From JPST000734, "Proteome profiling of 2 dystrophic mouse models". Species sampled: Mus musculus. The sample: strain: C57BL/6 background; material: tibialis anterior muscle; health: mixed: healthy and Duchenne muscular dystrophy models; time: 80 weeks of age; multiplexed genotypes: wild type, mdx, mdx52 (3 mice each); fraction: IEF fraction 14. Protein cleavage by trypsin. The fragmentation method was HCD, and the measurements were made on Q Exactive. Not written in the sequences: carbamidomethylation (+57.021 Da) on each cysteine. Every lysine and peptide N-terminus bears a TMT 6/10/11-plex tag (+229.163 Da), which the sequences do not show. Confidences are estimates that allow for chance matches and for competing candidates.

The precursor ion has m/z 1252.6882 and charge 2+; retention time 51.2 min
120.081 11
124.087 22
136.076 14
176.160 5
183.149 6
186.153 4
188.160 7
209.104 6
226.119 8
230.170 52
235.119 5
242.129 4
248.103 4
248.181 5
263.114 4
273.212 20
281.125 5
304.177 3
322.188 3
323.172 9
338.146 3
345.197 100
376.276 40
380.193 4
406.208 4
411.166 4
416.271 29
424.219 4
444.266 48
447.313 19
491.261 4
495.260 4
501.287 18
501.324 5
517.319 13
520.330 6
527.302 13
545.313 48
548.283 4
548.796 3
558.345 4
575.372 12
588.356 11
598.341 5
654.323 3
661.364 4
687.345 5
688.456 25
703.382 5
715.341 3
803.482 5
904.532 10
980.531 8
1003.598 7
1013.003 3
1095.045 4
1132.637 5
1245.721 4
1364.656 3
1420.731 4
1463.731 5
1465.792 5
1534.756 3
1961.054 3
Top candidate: DVTPPQTAGYIEVTDLQAK [99%]
Modifications: only the fixed ones
Bond coverage: 12 of 18
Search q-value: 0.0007
Source protein: von Willebrand factor A domain-containing protein 8 (Vwa8, Q8CC88)
Neutral mass: 2503.362 Da
Order not fixed by the main ion series: P4-Y10
Fragment annotation: 345.197: b1; 230.170: intact tag; 545.313: b3; 444.266: b2; 376.276: y1; 416.271: a2; 688.456: y4; 447.313: y2; 136.076: Y immonium; 527.302: b3-H2O; 517.319: a3; 575.372: y3; 904.532: y6; 323.172: internal PPQ; 980.531: y16²⁺; 226.119: internal PQ; 1003.598: y7; 803.482: y5; 1132.637: y8; 424.219: internal TPPQ; 495.260: internal PPQTA; 1245.721: y9; 558.345: y3-NH3